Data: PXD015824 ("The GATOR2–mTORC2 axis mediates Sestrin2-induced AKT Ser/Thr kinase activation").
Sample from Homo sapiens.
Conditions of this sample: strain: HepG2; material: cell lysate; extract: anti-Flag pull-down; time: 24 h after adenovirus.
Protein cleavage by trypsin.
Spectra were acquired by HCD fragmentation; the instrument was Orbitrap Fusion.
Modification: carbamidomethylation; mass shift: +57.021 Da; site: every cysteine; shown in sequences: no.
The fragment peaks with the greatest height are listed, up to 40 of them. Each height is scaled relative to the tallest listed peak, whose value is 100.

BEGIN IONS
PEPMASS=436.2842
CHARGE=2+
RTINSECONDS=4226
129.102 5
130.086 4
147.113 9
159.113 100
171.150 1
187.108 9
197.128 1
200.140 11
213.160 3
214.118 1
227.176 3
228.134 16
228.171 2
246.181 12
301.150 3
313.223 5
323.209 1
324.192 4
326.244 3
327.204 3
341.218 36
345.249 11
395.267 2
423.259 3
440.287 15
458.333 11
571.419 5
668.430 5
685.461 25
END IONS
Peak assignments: 129.102 y_1-H2O; 130.086 y_1-NH3; 147.113 y_1; 159.113 a_2; 187.108 b_2; 200.140 int NL-CO; 213.160 int LV; 214.118 int VN; 227.176 int LL; 228.134 int NL; 228.171 y_2-H2O; 246.181 y_2; 301.150 b_3; 326.244 int LLV; 327.204 int VNL; 341.218 int NLL; 345.249 y_3; 440.287 int VNLL; 458.333 y_4; 571.419 y_5; 668.430 y_6-NH3; 685.461 y_6
Interpretation: SVNLLVVK (0.99)
Modifications: none
Chemical formula: C40H74N10O11
Monoisotopic mass: 870.5539 Da
Error: -0.0 ppm
Share of listed intensity explained: 94%
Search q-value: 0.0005
Protein match: Cytoskeleton-associated protein 5 (CKAP5, Q14008)
Taxon: Homo sapiens